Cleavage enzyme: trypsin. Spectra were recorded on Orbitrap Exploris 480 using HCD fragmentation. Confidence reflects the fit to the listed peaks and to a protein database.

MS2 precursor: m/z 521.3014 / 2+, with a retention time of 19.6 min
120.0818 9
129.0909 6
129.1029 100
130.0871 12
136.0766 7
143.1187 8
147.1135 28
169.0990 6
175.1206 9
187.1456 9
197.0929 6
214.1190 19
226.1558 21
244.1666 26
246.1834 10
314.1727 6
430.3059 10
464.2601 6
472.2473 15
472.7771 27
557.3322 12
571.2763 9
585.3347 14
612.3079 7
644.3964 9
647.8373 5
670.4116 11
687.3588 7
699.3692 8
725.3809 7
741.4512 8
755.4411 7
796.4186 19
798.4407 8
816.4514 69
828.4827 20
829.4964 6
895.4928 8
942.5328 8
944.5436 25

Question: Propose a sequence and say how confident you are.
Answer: VNSALAEIPK (confident, 99%)

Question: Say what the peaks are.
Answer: 147.1135: y1, 244.1666: y2, 557.3322: y5, 670.4116: y6, 741.4512: y7, 828.4827: y8, 942.5328: y9, 214.1190: b2, 798.4407: b8, 895.4928: b9, 129.1029: y1-H2O, 130.0871: y1-NH3, 226.1558: y2-H2O, 197.0929: b2-NH3, 314.1727: internal LAE